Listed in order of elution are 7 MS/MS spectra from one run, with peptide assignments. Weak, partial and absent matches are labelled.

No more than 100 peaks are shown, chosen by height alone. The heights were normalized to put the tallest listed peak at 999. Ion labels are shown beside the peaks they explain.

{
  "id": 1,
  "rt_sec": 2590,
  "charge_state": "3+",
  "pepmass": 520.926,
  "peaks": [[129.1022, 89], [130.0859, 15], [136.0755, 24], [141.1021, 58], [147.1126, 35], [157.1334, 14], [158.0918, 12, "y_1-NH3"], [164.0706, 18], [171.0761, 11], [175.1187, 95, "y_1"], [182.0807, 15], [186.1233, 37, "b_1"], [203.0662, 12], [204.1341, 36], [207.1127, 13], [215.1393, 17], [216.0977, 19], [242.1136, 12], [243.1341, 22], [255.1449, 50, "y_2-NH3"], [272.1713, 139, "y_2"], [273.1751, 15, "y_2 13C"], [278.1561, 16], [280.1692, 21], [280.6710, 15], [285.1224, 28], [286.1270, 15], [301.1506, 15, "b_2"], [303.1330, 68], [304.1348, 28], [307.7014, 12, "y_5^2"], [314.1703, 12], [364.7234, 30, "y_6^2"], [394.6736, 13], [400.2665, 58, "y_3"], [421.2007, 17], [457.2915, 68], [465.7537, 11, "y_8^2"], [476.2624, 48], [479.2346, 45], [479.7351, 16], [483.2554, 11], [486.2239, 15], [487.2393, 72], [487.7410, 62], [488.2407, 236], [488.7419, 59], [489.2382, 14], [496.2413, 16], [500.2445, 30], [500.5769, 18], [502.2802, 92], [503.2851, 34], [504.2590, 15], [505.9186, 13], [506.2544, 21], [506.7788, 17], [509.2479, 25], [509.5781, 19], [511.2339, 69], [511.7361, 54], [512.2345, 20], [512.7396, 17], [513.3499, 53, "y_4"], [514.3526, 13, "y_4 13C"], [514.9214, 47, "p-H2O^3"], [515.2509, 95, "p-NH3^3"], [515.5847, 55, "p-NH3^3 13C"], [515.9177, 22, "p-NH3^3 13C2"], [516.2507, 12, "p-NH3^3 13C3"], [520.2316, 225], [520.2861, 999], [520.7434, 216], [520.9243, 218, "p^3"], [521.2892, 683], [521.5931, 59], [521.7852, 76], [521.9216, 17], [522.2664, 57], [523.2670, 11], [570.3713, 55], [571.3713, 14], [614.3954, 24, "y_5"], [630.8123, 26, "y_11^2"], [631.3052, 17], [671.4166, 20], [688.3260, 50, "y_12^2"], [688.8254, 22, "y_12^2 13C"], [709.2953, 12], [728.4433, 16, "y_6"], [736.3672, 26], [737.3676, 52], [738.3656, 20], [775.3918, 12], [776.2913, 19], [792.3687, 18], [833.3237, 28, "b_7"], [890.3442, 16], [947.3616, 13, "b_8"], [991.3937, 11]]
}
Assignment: [Carbamidomethyl]-KDSQDSDNTIKPR (prob. 45%) / K[Carbamidomethyl]DSQDSDNTIKPR (prob. 30%)
Too few site-determining ions to place the modification firmly.

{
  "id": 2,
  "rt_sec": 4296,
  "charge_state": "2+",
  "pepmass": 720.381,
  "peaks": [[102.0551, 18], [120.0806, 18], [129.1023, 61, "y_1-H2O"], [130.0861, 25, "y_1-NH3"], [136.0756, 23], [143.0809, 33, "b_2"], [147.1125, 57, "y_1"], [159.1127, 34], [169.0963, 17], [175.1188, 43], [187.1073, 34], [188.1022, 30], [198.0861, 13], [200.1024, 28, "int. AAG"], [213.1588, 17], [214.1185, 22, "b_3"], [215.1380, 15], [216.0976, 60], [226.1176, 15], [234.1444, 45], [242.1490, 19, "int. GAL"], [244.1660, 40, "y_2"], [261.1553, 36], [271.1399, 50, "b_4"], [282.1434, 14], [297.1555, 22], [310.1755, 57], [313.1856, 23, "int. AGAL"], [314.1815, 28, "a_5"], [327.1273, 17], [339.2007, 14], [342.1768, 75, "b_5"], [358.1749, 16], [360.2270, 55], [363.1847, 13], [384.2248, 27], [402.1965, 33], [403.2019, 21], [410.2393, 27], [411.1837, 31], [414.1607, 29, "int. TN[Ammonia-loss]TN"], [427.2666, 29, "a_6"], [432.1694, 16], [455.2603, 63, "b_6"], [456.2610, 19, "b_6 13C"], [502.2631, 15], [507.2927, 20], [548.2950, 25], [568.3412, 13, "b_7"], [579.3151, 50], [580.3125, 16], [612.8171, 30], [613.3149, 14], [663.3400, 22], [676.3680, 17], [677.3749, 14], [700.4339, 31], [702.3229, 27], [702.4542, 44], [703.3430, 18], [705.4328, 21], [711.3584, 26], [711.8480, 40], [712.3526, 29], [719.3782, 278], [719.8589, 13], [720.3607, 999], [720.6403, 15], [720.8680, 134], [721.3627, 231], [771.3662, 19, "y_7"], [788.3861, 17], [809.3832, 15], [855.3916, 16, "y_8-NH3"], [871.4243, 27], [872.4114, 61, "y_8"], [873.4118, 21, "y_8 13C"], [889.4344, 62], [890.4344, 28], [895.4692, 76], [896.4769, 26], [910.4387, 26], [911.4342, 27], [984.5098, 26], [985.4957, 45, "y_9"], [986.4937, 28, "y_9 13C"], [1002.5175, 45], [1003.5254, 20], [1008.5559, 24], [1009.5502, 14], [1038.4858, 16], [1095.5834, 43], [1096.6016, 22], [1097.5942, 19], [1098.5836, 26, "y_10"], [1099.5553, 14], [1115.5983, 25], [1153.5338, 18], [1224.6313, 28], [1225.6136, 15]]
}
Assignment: AAAGALITN[Ammonia-loss]TNSQPK (prob. 65%)

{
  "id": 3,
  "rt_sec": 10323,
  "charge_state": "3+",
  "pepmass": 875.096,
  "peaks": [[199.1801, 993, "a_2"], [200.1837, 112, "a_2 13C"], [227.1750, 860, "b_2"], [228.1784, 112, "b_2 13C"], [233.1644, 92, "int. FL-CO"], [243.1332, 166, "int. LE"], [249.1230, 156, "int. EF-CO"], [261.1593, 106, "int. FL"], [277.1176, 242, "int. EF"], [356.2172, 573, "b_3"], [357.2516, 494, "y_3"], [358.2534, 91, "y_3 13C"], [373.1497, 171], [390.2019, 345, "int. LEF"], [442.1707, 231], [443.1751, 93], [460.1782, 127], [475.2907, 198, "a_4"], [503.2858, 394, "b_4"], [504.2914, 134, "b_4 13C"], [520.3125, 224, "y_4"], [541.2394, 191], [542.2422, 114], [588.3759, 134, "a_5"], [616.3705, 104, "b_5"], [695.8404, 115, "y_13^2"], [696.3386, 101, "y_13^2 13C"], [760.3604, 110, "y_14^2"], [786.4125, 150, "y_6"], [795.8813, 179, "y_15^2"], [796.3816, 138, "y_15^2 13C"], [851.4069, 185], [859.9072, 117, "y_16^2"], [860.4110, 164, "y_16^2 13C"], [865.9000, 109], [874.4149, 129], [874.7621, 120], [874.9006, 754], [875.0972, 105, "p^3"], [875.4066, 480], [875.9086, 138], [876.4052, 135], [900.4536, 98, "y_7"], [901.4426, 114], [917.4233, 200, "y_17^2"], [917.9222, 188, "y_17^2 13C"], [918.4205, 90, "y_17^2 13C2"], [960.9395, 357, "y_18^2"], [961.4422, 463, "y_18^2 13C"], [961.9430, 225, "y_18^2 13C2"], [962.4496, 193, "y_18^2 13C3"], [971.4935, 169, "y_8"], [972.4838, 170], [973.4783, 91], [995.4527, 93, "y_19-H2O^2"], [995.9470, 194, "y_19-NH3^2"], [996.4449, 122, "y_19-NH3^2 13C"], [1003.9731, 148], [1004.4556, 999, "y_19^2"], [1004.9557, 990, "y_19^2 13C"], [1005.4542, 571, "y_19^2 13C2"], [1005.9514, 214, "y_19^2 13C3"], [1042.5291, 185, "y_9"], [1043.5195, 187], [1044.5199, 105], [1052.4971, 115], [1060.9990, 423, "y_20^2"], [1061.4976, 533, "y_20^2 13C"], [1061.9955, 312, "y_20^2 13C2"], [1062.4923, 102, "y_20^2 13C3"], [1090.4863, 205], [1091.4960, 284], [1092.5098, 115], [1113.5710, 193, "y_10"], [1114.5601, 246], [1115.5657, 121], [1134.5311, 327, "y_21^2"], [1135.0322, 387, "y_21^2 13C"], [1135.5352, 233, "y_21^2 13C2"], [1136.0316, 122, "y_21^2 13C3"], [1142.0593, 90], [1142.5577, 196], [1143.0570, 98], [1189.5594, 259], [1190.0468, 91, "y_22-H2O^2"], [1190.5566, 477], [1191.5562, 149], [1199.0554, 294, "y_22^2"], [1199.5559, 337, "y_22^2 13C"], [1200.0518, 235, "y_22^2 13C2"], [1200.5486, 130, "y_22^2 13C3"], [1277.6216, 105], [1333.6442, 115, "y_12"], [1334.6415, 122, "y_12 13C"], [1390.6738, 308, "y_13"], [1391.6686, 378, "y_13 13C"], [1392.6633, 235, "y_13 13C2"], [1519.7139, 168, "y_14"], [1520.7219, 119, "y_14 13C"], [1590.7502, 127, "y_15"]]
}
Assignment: LLEFLSSDQAQ[Deamidated]GGYAAANHEYPLK (prob. 90%) / LLEFLSSDQAQGGYAAAN[Deamidated]HEYPLK (prob. 10%)
Too few site-determining ions to place the modification firmly.

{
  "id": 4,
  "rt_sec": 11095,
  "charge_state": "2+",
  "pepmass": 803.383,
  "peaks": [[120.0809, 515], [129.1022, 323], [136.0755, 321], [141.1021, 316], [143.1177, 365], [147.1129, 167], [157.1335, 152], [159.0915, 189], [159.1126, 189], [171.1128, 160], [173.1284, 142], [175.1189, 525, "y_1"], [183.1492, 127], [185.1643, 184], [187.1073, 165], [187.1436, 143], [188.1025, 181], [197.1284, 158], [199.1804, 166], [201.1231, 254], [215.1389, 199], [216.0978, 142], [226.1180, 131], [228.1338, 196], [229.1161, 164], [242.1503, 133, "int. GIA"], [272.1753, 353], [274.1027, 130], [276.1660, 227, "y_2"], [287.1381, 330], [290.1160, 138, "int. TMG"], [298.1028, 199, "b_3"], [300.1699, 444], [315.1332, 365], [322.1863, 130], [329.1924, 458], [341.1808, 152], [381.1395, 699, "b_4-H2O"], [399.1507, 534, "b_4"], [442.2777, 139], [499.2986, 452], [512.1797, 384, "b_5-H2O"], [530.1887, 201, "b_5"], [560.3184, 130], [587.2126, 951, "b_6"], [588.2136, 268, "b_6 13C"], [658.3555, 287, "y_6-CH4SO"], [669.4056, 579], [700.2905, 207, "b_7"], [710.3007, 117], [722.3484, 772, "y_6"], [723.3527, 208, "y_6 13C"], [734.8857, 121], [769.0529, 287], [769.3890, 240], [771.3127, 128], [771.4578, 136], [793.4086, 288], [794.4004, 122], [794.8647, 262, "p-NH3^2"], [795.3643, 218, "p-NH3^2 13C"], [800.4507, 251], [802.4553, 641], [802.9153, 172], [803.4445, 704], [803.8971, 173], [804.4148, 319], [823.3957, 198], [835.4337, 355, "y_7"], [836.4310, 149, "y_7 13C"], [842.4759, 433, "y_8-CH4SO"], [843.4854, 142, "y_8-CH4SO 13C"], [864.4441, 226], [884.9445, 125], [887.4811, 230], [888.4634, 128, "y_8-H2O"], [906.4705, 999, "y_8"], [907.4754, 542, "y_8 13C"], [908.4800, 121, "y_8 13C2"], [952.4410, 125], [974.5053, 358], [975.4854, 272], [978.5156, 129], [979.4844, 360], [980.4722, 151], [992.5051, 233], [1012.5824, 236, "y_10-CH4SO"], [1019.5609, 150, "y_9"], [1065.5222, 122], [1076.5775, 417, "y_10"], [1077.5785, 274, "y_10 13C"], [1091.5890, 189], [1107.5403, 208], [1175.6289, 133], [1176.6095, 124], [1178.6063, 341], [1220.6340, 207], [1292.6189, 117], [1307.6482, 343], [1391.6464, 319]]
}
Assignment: AN[Ammonia-loss]ETMGIALGM[Oxidation]IETR (prob. 70%)

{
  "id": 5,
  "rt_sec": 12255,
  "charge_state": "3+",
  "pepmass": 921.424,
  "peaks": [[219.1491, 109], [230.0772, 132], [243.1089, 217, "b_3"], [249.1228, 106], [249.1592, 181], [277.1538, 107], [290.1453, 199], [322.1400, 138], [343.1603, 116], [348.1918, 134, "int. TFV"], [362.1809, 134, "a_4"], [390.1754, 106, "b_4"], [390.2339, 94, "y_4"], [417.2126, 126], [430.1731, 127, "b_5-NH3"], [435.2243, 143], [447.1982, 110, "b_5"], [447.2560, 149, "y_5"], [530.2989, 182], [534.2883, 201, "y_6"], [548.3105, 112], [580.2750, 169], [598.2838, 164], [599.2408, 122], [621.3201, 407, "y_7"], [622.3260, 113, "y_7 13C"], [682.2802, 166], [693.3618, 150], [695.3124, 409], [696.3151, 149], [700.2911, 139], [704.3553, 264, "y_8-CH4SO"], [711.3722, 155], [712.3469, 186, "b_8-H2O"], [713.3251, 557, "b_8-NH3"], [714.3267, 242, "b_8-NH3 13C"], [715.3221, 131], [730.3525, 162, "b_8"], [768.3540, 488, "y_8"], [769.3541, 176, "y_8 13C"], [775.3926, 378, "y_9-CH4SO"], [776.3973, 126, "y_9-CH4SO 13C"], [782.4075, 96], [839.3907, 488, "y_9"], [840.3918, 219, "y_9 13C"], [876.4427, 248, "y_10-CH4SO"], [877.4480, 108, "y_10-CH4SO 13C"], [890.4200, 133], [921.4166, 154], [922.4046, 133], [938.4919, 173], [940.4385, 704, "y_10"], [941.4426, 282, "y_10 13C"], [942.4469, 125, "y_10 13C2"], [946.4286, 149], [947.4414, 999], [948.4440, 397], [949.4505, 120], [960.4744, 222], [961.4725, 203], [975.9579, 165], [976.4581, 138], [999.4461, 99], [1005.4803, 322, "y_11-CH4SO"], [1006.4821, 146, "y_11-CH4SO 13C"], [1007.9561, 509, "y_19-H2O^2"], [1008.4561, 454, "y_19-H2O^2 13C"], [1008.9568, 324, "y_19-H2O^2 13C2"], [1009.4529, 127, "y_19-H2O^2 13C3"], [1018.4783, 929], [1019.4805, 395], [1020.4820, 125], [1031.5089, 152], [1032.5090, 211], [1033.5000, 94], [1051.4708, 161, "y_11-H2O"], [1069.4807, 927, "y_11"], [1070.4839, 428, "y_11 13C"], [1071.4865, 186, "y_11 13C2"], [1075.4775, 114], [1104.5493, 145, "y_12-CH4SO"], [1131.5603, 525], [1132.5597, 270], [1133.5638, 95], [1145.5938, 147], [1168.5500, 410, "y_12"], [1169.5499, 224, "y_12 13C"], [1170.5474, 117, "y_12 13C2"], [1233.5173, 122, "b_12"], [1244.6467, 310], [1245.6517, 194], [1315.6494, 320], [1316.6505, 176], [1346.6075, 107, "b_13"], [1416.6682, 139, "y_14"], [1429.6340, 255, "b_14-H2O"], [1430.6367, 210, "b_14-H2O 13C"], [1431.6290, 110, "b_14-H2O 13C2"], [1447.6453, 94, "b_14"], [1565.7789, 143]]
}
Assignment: AGNFGPSVW[Oxidation]DEGLTFVETAM[Oxidation]SSGGSVK (prob. 75%)

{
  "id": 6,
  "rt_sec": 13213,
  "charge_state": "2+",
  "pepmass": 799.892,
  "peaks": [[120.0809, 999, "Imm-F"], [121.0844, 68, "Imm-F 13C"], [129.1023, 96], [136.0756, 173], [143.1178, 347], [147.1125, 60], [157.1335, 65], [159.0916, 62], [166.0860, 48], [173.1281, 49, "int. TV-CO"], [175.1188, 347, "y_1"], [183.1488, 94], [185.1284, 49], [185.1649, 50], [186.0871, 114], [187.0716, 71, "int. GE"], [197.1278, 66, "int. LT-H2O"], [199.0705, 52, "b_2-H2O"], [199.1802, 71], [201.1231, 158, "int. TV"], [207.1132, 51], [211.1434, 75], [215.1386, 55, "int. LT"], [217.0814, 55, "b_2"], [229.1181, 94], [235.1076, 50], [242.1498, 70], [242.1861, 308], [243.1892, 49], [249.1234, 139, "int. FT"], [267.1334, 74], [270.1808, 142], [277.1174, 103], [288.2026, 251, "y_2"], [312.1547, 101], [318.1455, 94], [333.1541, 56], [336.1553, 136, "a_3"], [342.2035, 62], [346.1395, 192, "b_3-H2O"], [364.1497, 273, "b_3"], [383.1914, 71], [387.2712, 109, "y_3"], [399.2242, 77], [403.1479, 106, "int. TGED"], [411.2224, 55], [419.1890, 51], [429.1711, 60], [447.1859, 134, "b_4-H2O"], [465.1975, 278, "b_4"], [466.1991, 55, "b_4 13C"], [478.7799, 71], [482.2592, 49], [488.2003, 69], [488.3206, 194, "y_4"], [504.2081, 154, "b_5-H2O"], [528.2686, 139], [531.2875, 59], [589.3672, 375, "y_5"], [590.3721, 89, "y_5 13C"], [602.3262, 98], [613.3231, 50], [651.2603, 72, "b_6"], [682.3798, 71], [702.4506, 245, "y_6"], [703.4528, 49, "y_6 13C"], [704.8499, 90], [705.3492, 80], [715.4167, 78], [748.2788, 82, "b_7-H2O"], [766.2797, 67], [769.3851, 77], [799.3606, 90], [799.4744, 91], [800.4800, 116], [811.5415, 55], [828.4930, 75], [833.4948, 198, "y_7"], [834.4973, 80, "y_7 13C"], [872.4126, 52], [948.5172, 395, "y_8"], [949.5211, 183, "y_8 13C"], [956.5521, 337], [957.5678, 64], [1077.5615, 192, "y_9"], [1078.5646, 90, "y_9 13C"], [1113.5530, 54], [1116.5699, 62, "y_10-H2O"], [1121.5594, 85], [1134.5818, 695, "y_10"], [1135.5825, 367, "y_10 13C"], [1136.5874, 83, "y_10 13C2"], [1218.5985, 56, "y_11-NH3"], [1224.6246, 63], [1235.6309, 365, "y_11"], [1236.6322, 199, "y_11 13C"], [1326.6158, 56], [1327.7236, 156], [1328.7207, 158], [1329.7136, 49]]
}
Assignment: TS[Formyl]FTGEDMLTTVLR (prob. 40%) / T[Formyl]SFTGEDMLTTVLR (prob. 25%) / [Formyl]-TSFTGEDMLTTVLR (prob. 25%)
Too few site-determining ions to place the modification firmly.

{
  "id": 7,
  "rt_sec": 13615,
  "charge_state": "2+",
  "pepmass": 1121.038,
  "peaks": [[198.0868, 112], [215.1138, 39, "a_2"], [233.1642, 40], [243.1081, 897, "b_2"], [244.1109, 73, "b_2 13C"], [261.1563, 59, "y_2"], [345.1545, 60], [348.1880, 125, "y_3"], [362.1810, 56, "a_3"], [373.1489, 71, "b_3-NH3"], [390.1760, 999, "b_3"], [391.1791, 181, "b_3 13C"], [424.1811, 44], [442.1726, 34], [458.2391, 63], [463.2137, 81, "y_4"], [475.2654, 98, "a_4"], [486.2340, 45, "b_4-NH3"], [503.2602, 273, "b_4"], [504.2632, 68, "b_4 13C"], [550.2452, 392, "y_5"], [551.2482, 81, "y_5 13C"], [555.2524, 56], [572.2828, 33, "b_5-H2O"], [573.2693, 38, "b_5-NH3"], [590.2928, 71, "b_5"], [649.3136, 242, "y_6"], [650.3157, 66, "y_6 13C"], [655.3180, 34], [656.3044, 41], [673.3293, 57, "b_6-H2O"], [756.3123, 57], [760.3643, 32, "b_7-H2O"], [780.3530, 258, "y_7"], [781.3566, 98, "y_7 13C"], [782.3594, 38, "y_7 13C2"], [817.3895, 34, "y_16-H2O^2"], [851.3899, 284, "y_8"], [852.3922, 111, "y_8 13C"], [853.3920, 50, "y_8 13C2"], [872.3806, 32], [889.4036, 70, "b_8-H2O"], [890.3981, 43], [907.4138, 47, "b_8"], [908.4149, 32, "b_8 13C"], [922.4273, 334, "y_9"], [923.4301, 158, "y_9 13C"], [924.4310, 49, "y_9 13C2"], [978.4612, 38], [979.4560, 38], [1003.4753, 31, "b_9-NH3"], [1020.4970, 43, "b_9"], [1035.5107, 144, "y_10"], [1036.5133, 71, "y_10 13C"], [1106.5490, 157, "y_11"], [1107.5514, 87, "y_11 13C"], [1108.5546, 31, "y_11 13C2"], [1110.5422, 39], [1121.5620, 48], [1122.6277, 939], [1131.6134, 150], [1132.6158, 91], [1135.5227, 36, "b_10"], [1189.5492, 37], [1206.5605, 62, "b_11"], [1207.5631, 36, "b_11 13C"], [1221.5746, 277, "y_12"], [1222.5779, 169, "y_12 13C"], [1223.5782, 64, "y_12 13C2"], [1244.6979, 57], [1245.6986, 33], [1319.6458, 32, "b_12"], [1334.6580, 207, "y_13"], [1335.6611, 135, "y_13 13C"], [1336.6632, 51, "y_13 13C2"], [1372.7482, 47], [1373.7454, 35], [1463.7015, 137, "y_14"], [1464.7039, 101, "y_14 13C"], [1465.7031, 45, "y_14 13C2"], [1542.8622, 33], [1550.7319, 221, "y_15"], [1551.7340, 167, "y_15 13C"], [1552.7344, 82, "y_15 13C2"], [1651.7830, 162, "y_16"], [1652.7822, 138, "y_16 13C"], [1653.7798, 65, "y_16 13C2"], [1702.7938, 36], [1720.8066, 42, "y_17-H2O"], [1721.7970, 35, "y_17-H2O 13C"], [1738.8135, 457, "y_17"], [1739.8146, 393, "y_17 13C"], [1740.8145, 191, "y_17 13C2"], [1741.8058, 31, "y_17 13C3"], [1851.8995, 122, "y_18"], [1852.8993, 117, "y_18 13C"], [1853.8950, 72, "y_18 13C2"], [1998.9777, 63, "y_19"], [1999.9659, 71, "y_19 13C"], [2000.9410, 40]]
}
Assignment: [Carbamidomethyl]-GQFISTSEIDALAAMVSDSNK (prob. 25%)

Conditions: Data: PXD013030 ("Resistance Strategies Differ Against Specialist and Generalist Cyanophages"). Conditions of this sample: organism: Synechococcus; treatment: cyanophage infection. The sample was digested using trypsin. Spectra from Q Exactive, fragmentation method HCD.